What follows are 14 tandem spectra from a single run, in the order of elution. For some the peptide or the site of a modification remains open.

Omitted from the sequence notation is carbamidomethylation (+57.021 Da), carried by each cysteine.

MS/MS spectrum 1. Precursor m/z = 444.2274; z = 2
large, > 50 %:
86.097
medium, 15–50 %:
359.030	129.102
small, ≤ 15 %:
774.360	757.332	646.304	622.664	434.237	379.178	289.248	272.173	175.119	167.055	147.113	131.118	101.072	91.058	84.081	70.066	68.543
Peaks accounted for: none
Rank 1: unassigned

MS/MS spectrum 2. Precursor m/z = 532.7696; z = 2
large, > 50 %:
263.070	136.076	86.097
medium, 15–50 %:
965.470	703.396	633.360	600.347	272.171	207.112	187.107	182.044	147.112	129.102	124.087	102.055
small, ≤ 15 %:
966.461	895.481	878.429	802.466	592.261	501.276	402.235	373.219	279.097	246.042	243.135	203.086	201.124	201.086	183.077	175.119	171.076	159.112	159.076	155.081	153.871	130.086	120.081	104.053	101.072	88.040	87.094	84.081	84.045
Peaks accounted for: none
Rank 1: no peptide assigned

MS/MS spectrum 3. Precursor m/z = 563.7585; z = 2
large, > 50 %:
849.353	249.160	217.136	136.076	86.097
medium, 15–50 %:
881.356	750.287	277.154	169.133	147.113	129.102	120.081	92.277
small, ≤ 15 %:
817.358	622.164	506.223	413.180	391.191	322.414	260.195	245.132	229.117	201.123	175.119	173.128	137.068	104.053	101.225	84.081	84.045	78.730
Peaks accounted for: none
Rank 1: unidentified

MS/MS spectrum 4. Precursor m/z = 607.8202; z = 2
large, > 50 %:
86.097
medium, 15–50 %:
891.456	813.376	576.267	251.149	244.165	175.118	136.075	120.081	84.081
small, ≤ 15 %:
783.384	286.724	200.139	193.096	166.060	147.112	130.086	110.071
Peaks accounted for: none
Rank 1: unknown

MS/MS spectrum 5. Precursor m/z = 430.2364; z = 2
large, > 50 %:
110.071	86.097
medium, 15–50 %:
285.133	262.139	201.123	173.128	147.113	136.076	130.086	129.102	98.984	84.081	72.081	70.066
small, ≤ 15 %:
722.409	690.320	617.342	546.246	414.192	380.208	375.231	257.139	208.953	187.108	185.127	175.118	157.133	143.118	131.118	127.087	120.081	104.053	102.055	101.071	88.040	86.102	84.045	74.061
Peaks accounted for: y1 (147.113), y2 (262.139), y3 (375.231), y6 (722.409), b2 (285.133), y1-H2O (129.102), y1-NH3 (130.086), b3-H2O (380.208), a2 (257.139), internal IS-CO (173.128), internal IS (201.123), immonium K-NH3 (84.081), immonium L/I (86.097), immonium D (88.040), immonium H (110.071), immonium F (120.081)
Rank 1: HFISIDK
Probability: 80%

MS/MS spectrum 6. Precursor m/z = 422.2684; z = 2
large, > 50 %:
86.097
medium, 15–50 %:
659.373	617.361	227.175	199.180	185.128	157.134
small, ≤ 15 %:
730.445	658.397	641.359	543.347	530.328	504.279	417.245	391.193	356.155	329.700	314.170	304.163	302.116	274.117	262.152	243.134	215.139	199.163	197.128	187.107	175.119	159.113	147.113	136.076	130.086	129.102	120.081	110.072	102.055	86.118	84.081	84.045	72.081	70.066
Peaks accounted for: none
Rank 1: no peptide assigned

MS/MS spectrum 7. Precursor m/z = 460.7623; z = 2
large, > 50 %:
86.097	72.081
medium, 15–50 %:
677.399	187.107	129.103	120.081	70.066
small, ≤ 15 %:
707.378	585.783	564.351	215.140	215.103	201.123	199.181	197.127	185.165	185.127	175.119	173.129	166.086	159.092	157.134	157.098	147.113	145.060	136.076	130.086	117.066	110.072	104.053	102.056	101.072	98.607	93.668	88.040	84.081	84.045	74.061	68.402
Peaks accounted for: none
Rank 1: no reliable match

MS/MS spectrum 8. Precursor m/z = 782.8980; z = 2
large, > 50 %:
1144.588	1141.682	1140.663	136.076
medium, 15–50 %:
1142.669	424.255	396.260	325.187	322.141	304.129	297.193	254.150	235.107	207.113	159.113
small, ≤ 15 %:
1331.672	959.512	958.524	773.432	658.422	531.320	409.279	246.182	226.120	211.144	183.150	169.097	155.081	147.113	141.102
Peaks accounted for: none
Rank 1: no confident match

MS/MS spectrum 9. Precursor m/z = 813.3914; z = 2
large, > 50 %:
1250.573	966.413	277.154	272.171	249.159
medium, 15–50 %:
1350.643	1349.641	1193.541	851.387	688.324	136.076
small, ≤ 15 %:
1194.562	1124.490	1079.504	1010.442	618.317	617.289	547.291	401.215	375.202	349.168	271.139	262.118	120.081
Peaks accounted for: none
Rank 1: not identified

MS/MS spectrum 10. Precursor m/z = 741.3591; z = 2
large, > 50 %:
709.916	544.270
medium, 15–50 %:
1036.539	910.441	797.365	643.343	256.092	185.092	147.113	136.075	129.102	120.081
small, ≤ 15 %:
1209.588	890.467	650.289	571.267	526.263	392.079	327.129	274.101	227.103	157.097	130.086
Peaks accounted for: none
Rank 1: not identified

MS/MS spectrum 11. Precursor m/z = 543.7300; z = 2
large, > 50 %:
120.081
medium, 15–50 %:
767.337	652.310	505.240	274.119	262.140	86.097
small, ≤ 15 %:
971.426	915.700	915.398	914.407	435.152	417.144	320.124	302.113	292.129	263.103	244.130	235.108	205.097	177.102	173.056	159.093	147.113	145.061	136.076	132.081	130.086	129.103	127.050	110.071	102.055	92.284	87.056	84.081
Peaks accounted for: none
Rank 1: unassigned

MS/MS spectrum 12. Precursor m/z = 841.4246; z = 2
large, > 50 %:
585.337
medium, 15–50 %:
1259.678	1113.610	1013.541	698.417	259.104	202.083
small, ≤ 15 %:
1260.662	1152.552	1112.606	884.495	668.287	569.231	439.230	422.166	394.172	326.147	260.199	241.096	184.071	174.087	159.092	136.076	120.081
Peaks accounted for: none
Rank 1: unidentified
Several fragments fit a peptide of similar m/z: NSGYFVEWIPNNLK (2+, m/z 840.92): b2 (202.083), b3 (259.104), y2 (260.199), b4 (422.166), b5 (569.231), y5 (585.337), y6 (698.417), y7 (884.495), y8 (1013.541), y9 (1112.606), y10 (1259.678)

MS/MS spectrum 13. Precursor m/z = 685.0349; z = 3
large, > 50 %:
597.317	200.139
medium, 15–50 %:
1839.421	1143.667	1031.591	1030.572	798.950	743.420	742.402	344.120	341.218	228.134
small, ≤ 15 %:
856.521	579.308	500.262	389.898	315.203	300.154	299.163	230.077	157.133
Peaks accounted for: none
Rank 1: not identified

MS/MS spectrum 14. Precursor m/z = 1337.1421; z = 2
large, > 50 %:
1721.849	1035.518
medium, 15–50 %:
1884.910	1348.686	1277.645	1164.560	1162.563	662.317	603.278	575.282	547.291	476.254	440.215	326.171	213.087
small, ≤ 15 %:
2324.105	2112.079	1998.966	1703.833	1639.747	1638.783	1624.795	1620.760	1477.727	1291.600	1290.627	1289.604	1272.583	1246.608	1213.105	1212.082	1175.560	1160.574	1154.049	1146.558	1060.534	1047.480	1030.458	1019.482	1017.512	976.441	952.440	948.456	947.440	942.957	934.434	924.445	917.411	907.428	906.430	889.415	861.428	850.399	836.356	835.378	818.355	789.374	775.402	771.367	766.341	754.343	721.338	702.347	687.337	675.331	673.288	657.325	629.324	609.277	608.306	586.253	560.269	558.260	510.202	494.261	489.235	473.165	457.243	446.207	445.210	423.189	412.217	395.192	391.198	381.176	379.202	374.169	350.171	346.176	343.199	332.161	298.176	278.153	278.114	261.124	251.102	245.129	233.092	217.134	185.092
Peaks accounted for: none
Rank 1: no peptide assigned

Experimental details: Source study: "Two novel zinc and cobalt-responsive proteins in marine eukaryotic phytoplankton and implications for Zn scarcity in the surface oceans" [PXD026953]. The study asks how marine diatoms respond at the proteome level to scarce zinc and cobalt, and identifies two Zn/Co responsive proteins (ZCRP-A and ZCRP-B). In this dataset, Thalassiosira pseudonana cultures grown with added zinc (no cobalt) or with a range of added cobalt (no zinc) were analysed by label-free global proteomics. The sample: organism: Thalassiosira pseudonana; strain: CCMP1335; material: whole cells; treatment: zinc added (no cobalt); time: log phase; medium: EDTA-buffered trace metal seawater medium. The proteins had been digested by trypsin. Acquired on Q Exactive.